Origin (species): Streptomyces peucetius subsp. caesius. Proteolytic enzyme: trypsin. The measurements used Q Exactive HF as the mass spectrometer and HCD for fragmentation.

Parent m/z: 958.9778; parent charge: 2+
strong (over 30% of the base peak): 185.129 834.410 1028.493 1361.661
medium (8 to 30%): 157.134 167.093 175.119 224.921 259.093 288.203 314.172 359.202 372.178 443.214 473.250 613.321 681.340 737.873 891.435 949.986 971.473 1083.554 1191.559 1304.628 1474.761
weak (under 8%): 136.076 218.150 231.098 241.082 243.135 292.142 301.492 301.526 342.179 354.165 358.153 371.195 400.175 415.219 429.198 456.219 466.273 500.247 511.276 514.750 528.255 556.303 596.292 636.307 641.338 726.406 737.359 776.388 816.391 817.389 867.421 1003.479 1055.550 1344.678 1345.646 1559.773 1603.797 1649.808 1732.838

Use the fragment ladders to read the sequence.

The precursor at m/z 958.9778, charge 2+, has a neutral mass of 1915.941 Da.

y series, C-terminal end first, starting from the mass of water plus a proton (19.018):
y1 175.119: +156.101 = R
y3 359.202: +184.083 = a gap that fits P + S (order open)
y4 473.250: +114.048 = N
y5 636.307: +163.057 = Y
y6 737.359: +101.052 = T
y7 834.410: +97.051 = P
y8 1028.493: +194.083 = H(+57.02)
y9 1191.559: +163.066 = Y
y10 1304.628: +113.069 = L/I
y11 1361.661: +57.033 = G
y12 1474.761: +113.100 = L/I
y13 1603.797: +129.036 = E
y14 1732.838: +129.041 = E
Between the last y ion and the whole peptide (MH+): 184.11 = a gap that fits A + L/I (order open)

b series, reading in from the N-terminus, initial value a proton (1.007):
b2 185.129: +184.122 = a gap that fits A + L/I (order open)
b3 314.172: +129.043 = E
b4 443.214: +129.042 = E
b5 556.303: +113.089 = L/I
b6 613.321: +57.018 = G
b7 726.406: +113.085 = L/I
b 1083.554: +357.148 = a gap, left open

Result: (184.122 Da)EELGLYH(+57.02)PTYN(184.083 Da)R, incomplete where a mass is shown. Any L could be I.

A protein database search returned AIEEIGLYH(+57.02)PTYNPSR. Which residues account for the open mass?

184.122 = AI (calculated 184.121)
184.083 = PS (calculated 184.085)
Total: 1915.943 Da calculated, 1915.941 Da from the precursor.

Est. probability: 90%
Peak identities: y7+ (834.410); y11+ (1361.661); y8+ (1028.493); b2+ (185.129); a2+ (157.134); y9+ (1191.559); b4+ (443.214); y1+ (175.119); internal EE (259.093); y3+ (359.202); b3+ (314.172); b6+ (613.321); b9+ (1083.554); y12+ (1474.761); y10+ (1304.628); y12++ (737.873); internal IEE (372.178); y4+ (473.250); y11++ (681.340); precursor-H2O++ (949.986); internal YH(+57.02) (358.153); internal EE-H2O (241.082); y6+ (737.359); y7-NH3+ (817.389); y14+ (1732.838); a9+ (1055.550); y8++ (514.750); y13+ (1603.797); b7+ (726.406); y3-NH3+ (342.179); internal IEE-H2O (354.165); y4-NH3+ (456.219); imm Y (136.076); y5+ (636.307); internal IE (243.135); internal H(+57.02)P (292.142); internal EEIG (429.198); a4+ (415.219); b5+ (556.303); y7-H2O+ (816.391); internal EE-CO (231.098); y9++ (596.292); internal GLYH(+57.02) (528.255); b11++ (641.338)